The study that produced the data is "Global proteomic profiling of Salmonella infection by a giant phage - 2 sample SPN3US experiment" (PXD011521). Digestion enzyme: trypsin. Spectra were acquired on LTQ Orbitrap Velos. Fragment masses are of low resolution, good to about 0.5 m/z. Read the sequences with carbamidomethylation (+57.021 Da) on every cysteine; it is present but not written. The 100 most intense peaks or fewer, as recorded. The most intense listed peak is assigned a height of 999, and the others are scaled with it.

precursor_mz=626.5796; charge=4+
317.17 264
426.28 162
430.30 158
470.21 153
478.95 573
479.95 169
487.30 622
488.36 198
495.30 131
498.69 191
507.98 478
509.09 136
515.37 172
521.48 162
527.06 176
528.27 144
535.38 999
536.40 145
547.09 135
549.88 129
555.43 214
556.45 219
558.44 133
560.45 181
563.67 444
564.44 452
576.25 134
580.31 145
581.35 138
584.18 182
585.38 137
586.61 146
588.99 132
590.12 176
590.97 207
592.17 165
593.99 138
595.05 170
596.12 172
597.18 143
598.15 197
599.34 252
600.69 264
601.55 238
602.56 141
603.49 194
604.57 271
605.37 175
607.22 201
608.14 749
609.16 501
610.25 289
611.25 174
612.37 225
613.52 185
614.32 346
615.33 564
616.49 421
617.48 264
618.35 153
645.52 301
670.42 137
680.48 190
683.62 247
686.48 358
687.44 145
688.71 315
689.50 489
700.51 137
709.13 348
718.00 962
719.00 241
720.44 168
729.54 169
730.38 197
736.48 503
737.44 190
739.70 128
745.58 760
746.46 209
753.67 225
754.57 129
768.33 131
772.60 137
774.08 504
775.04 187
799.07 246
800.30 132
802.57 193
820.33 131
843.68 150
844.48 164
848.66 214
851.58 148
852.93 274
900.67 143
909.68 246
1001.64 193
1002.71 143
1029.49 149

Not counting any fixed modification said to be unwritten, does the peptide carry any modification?
No, none.

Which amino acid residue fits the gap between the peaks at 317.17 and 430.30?
The peaks are 113.13 apart, matching leucine or isoleucine (L/I) with residue mass 113.08.

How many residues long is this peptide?
Its length is 24 residues.

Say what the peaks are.
317.17 is y3 | 430.30 is y4 | 487.30 is y5 | 615.33 is y6 | 686.48 is y7 | 507.98 is y11++ | 564.44 is y12++ | 608.14 is y13++ | 689.50 is y14++ | 718.00 is y15++ | 478.95 is b8++ | 535.38 is b9++ | 645.52 is b11++ | 688.71 is b12++ | 745.58 is b13++ | 774.08 is b14++ | 802.57 is b15++ | 852.93 is b16++ | 909.68 is b17++ | 900.67 is y9 or b17-H2O++ | 488.36 is y5 13C | 687.44 is y7 13C

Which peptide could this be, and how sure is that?
QPHGPYYLLGYSLGGTLAQGIAAR - 99%

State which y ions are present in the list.
y3, y4, y5, y6, y7, y11, y12, y13, y14 and y15.

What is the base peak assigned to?
m/z: 535.38 | Ion: b9++ | Description: the first 9 residues (QPHGPYYLL), charge 2+

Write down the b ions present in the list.
b8, b9, b11, b12, b13, b14, b15, b16 and b17.

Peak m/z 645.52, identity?
m/z 645.52 is b11++: the first 11 residues (QPHGPYYLLGY), charge 2+.